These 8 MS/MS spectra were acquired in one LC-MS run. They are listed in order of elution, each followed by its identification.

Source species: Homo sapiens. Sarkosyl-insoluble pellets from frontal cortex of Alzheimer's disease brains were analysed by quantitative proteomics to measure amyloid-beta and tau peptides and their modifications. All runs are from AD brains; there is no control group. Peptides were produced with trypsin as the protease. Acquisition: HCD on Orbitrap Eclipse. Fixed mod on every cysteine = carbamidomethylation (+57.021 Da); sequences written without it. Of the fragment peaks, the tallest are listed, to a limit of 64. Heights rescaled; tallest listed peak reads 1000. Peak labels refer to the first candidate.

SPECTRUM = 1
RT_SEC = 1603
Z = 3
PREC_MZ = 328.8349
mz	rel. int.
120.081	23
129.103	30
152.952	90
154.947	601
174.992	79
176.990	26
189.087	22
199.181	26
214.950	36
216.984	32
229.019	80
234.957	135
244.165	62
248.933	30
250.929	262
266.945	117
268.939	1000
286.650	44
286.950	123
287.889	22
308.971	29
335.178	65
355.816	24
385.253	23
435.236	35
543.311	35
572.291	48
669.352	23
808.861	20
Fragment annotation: {"y3": 435.236, "y4": 572.291, "y4++": 286.650, "y5": 669.352, "y5++": 335.178}
Candidate sequences:
  VDTPHYPR	0.90
Mass error: +0.4 ppm
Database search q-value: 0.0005

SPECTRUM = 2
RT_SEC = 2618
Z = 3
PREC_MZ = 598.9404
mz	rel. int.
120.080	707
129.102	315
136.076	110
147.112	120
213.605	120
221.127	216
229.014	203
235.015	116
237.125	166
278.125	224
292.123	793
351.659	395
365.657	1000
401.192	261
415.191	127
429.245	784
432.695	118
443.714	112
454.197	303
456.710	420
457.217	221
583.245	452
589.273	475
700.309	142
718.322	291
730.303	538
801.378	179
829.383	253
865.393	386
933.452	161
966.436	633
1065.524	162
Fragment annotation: {"y1": 147.112, "y5": 429.245, "y6": 589.273, "y7": 718.322, "y8": 865.393, "y9": 966.436, "y10": 1065.524, "b3": 454.197, "b4": 583.245, "b4++": 292.123, "b5": 730.303, "b5++": 365.657, "b6": 829.383, "b6++": 415.191, "y1-H2O": 129.102, "y7-H2O": 700.309, "b7-H2O++": 456.710, "a6": 801.378, "immonium F": 120.080}
Candidate sequences:
  RCHEFVTFECPGAGK	0.99
Mass error: +0.9 ppm
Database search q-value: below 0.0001

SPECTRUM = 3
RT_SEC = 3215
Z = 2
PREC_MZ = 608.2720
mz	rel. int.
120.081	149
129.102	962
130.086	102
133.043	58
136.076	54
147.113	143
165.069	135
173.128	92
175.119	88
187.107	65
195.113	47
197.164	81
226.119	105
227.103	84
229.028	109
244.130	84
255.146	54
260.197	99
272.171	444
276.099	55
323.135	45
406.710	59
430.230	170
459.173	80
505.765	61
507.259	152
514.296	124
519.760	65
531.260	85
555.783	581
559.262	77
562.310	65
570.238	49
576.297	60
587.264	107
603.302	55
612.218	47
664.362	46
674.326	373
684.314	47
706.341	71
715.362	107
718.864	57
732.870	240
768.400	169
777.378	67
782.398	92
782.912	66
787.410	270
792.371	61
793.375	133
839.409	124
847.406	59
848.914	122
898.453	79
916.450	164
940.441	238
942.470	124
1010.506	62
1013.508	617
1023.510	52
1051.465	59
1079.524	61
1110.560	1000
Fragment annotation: {"y1": 147.113, "y4": 430.230, "y6": 706.341, "y7": 793.375, "y8": 940.441, "b2": 276.099, "y1-H2O": 129.102, "y1-NH3": 130.086, "y9-NH3": 1051.465, "immonium F": 120.081}
Candidate sequences:
  M(+15.99)QFSFEGPEK	0.90
Mass error: +1.4 ppm
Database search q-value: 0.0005
Probably co-isolated: KLDDDKPPEICLEPR, charge 3, m/z 608.98; its peaks: y1 175.119, y2 272.171, y4 514.296, b5 587.264, y5 674.326, b6 715.362, y6 787.410, y7 916.450, y8 1013.508, y9 1110.560

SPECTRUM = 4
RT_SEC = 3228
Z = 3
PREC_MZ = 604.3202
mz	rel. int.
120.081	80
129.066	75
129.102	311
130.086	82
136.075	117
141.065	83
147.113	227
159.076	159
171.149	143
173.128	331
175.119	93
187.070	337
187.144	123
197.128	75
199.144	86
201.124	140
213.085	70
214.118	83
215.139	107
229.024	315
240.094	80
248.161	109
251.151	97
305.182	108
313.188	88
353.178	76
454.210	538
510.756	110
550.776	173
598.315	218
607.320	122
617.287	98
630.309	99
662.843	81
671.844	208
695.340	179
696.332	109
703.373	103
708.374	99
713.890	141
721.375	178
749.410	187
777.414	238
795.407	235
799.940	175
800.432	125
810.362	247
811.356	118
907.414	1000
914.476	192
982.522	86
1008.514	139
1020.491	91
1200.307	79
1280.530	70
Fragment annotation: {"y1": 147.113, "y2": 248.161, "y11++": 550.776, "y12++": 607.320, "y13++": 671.844, "y14++": 721.375, "b5": 598.315, "y1-H2O": 129.102, "y1-NH3": 130.086, "y4-NH3++": 201.124, "y13-H2O++": 662.843, "b2-NH3": 240.094, "b3-NH3": 353.178}
Candidate sequences:
  QQLVELCGHASAVAVTK	0.90
Mass error: -1.1 ppm
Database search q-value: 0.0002
Probably co-isolated: GELPDFQDGTK, charge 2, m/z 603.79; its peaks: b2 187.070, y3 305.182, y7 810.362, y8 907.414, y9 1020.491

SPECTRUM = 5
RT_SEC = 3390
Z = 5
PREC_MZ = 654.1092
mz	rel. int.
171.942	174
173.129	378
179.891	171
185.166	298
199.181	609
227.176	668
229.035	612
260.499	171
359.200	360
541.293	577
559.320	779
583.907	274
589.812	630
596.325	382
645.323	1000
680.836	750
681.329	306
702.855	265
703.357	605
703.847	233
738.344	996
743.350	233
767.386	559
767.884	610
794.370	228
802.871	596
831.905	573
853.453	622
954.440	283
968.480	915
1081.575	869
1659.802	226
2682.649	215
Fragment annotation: {"y3": 359.200, "y5": 559.320, "y11++": 645.323, "y12++": 680.836, "y13++": 738.344, "y14++": 802.871, "b11++": 589.812, "b13++": 702.855, "b14++": 767.386, "b15++": 831.905, "y14-NH3++": 794.370, "b14++ 13C": 767.884}
Candidate sequences:
  GPAEEEKRPLAPEEEEDAGCRDLESLSPR	0.90
Mass error: -1.9 ppm
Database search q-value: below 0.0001

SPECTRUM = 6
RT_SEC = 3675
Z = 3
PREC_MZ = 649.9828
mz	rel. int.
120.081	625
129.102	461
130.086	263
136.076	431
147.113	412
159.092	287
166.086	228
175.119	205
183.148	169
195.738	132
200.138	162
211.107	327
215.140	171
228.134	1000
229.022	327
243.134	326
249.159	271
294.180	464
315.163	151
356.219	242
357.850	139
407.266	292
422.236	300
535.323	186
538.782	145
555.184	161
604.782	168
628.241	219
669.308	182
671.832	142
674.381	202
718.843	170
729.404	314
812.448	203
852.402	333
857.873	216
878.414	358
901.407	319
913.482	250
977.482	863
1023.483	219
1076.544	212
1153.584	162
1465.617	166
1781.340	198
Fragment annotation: {"y1": 147.113, "y3": 422.236, "y4": 535.323, "y6": 729.404, "y8": 977.482, "y9": 1076.544, "y9++": 538.782, "b2": 228.134, "b15++": 901.407, "y1-H2O": 129.102, "y1-NH3": 130.086, "y8-CH4SO": 913.482, "y14-NH3++": 852.402, "b2-NH3": 211.107, "a2": 200.138, "SQV internal": 315.163, "immonium F": 120.081, "immonium W": 159.092}
Candidate sequences:
  VQQWDSQVTM(+15.99)GHLFQK	0.90
Mass error: -2.2 ppm
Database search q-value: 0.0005

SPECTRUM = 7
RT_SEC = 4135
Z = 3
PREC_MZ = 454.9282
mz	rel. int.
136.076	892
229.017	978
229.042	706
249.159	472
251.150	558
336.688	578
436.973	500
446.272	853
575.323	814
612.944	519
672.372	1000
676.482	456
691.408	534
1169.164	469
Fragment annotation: {"y4": 446.272, "y5": 575.323, "y6": 672.372, "y6++": 336.688, "b2": 251.150, "b6": 691.408}
Candidate sequences:
  HLLLVDPEGTIR	0.90
Mass error: -2.9 ppm
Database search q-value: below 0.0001

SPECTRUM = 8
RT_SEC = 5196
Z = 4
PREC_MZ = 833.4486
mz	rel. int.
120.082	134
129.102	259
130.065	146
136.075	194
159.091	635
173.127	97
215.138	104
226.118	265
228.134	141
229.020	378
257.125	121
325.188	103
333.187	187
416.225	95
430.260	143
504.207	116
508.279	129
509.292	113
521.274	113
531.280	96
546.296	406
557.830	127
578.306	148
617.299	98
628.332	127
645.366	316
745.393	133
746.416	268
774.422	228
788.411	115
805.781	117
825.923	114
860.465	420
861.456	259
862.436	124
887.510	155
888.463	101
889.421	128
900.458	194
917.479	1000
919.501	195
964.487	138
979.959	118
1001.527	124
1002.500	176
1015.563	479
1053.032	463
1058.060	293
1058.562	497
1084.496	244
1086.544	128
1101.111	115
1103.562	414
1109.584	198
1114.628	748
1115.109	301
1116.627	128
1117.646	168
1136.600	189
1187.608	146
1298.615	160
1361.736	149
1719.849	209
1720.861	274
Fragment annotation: {"y3": 333.187, "y5": 546.296, "y6": 645.366, "y7": 746.416, "y8": 860.465, "y9": 917.479, "y10": 1103.562, "y15": 1719.849, "b5": 521.274, "b6": 578.306, "b8": 774.422, "b9": 887.510, "b11": 1015.563, "b11++": 508.279, "b12": 1114.628, "b12++": 557.830, "b21++": 1058.060, "y6-NH3": 628.332, "y9-NH3": 900.458, "y10-NH3": 1086.544, "a2": 129.102, "PQ internal": 226.118, "IN internal": 228.134, "GAQ internal": 257.125, "PQYD internal": 504.207, "immonium Y": 136.075, "immonium W": 159.091, "b21++ 13C": 1058.562, "y15 13C": 1720.861}
Candidate sequences:
  VGINHGPVIAGVIGAQKPQYDIWGNTVNVASR	0.90
Mass error: +0.6 ppm
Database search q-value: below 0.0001